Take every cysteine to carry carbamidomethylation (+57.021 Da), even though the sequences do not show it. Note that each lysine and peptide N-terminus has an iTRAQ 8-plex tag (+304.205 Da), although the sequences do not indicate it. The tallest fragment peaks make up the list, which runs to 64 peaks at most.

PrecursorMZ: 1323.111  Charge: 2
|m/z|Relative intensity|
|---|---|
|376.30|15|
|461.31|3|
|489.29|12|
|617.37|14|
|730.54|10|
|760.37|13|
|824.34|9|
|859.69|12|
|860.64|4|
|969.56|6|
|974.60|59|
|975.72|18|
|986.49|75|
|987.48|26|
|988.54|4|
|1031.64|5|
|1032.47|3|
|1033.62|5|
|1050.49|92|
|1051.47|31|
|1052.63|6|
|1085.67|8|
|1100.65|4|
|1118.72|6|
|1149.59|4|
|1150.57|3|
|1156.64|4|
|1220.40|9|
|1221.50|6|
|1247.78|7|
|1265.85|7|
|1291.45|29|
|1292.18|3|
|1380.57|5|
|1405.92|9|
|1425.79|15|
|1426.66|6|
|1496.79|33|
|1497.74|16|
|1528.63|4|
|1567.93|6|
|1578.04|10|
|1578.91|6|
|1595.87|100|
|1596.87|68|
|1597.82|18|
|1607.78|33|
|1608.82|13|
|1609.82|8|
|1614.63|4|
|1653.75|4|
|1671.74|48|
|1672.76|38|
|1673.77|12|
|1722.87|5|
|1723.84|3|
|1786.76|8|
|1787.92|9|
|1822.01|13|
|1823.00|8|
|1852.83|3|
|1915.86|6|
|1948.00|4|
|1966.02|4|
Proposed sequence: ALQLEDGSFCAVPEGSENDM(ox)R
Probability: 99%
Molecular formula: C102[13C]7H173N30[15N]O41S2
Calculated monoisotopic mass: 2644.2052 Da
Matched intensity: 70%
Cleavages seen: 14 of 20
Protein match: Geranylgeranyl transferase type-1 subunit beta (Pggt1b, P53610)
Position in protein: 153-173
Order taken from the database: P13-E14, G15-S16, E17-R21
Ions assigned: 376.30 b(1) | 461.31 a(2) | 489.29 b(2) | 617.37 b(3) | 730.54 b(4) | 824.34 y(7) | 859.69 b(5) | 860.64 b(5) iso1 | 974.60 b(6) | 975.72 b(6) iso1 | 1031.64 b(7) | 1050.49 y(9) | 1051.47 y(9) iso1 | 1100.65 b(8)-18 | 1118.72 b(8) | 1149.59 y(10) | 1220.40 y(11) | 1221.50 y(11) iso1 | 1247.78 b(9)-18 | 1265.85 b(9) | 1380.57 y(12) | 1425.79 b(10) | 1426.66 b(10) iso1 | 1496.79 b(11) | 1497.74 b(11) iso1 | 1567.93 a(12) | 1595.87 b(12) | 1596.87 b(12) iso1 | 1614.63 y(14) | 1653.75 y(15)-18 | 1671.74 y(15) | 1672.76 y(15) iso1 | 1786.76 y(16) | 1787.92 y(16) iso1 | 1822.01 b(14) | 1823.00 b(14) iso1 | 1915.86 y(17) | 1948.00 b(16)-18 | 1966.02 b(16)

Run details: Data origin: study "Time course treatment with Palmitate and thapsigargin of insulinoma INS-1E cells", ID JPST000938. The sample is from Rattus rattus. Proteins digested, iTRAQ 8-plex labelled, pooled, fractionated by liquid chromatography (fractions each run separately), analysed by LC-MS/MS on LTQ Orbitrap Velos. Conditions of this sample: material: INS-1E insulinoma cells; strain: INS-1E. The protease used was trypsin. Fragment spectra were generated by CID and measured on LTQ Orbitrap Velos. Fragment masses are of low resolution, good to about 0.5 m/z.